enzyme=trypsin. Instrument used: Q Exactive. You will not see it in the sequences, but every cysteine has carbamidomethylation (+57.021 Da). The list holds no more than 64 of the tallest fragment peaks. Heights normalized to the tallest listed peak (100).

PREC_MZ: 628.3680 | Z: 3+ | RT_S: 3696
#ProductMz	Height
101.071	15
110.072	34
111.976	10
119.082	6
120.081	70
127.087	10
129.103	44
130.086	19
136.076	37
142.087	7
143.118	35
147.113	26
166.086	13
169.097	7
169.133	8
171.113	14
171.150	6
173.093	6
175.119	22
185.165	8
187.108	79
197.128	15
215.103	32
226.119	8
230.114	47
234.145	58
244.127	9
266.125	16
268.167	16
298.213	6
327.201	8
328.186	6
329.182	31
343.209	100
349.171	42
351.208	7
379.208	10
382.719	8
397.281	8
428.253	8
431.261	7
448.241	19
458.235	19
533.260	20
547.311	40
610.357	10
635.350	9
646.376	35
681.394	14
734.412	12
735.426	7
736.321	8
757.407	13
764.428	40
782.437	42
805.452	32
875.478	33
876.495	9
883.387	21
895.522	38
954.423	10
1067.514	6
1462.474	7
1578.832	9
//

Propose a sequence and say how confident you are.
GIDKPVATLITQVVVDSK (very high, 99%)

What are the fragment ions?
{"147.113": "y1+", "234.145": "y2+", "349.171": "y3+", "448.241": "y4+", "547.311": "y5+", "646.376": "y6+", "875.478": "y8+", "735.426": "y14++", "171.113": "b2+", "610.357": "b6+", "681.394": "b7+", "782.437": "b8+", "895.522": "b9+", "129.103": "y1-H2O+", "130.086": "y1-NH3+", "166.086": "y3-H2O++", "757.407": "y7-NH3+", "379.208": "y7-NH3++", "764.428": "b8-H2O+", "382.719": "b8-H2O++", "143.118": "a2+", "268.167": "PVA internal", "298.213": "VVV internal", "327.201": "QVV internal", "329.182": "TQV internal", "428.253": "TQVV internal", "101.071": "imm Q"}
Probably mixed in: DVLLIHQIAFYDDPAR (3+), giving y1+ 175.119, b2+ 215.103, b3+ 328.186, y3+ 343.209, y4+ 458.235, y9+ 1067.514